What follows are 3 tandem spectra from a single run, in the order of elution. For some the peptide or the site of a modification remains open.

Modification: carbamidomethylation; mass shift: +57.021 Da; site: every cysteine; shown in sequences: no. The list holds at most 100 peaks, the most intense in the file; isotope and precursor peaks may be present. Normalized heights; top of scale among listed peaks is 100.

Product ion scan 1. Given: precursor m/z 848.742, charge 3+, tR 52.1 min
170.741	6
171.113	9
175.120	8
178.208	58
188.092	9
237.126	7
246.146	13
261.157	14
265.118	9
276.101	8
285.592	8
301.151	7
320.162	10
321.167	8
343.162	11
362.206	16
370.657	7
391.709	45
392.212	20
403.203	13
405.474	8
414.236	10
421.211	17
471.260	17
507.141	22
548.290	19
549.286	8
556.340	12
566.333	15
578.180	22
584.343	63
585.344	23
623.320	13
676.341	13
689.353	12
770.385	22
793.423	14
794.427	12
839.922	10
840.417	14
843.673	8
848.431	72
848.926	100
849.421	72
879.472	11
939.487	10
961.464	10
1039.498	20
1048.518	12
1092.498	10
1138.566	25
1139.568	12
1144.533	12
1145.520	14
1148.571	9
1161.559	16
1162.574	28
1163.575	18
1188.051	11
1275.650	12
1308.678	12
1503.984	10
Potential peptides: unknown

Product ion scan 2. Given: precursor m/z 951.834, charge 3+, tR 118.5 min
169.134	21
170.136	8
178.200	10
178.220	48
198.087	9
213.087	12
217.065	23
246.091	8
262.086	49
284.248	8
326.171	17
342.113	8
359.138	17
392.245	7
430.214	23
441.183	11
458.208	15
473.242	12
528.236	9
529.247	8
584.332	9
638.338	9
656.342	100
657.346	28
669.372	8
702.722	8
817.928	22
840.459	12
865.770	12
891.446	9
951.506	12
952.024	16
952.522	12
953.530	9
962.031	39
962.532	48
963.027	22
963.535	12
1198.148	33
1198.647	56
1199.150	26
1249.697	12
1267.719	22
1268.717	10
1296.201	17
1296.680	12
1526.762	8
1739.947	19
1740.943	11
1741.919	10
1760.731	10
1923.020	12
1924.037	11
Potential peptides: unidentified

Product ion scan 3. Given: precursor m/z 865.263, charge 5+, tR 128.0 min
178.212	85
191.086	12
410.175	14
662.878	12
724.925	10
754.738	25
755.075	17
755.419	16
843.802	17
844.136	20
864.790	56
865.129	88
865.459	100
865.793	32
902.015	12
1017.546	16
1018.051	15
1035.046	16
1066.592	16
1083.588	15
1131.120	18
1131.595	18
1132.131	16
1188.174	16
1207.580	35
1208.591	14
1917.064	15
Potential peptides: unassigned

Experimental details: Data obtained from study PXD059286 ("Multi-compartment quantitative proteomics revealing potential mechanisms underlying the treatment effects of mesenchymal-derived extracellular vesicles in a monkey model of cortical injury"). The biological source of the sample is Macaca mulatta. Aged female rhesus monkeys received a cortical injury to the hand area of primary motor cortex and were given intravenous vehicle (PBS) or mesenchymal stromal cell-derived extracellular vesicles; brain tissue, CSF and plasma proteomes were profiled over time. These runs are depleted plasma collected 14 days after injury, before the second infusion, from six monkeys. Experimental condition: material: depleted plasma; health: cortical injury of primary motor cortex; time: 14 days after injury (before second infusion). Proteolytic enzyme: trypsin. Which instrument and fragmentation? Orbitrap Fusion Lumos and HCD.